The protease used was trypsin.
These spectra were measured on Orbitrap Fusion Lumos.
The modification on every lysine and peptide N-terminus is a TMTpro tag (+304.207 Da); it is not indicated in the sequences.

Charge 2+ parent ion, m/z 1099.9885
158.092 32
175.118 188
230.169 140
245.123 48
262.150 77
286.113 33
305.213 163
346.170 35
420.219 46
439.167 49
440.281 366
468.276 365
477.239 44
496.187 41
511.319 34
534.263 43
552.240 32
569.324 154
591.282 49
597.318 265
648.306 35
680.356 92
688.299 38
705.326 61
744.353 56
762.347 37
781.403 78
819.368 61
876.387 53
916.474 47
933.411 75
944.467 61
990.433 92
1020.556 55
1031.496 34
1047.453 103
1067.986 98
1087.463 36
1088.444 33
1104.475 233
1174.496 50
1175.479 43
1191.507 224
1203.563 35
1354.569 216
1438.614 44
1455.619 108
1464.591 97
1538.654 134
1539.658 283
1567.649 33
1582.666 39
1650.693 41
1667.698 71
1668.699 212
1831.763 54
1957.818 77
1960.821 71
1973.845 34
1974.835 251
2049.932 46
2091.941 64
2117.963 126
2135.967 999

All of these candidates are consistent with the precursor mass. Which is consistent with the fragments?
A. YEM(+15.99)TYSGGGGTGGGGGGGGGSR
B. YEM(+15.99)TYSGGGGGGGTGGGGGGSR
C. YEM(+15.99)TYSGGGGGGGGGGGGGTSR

Candidate C. Matches among the b and y ions: 14 for A, 16 for B and 21 for C.

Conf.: almost certain
Peak assignments:
  440.281 a1
  468.276 b1
  597.318 b2
  1104.475 y16
  1191.507 y17
  1354.569 y18
  175.118 y1
  305.213 whole tag
  569.324 a2
  1538.654 y20-CH4SO
  1455.619 y19
  1047.453 y15
  1067.986 prec-CH4SO++
  680.356 b3-CH4SO
  990.433 y14
  781.403 b4-CH4SO
  262.150 y2
  933.411 y13
  1667.698 y21-CH4SO
  705.326 y9
  944.467 b5-CH4SO
  819.368 y11
  744.353 b3
  876.387 y12
  591.282 y7
  245.123 y2-NH3
  420.219 y4
  477.239 y5
  534.263 y6
  688.299 y9-NH3
  762.347 y10
  346.170 y3-NH3
  648.306 y8
  1031.496 b6-CH4SO
  158.092 y1-NH3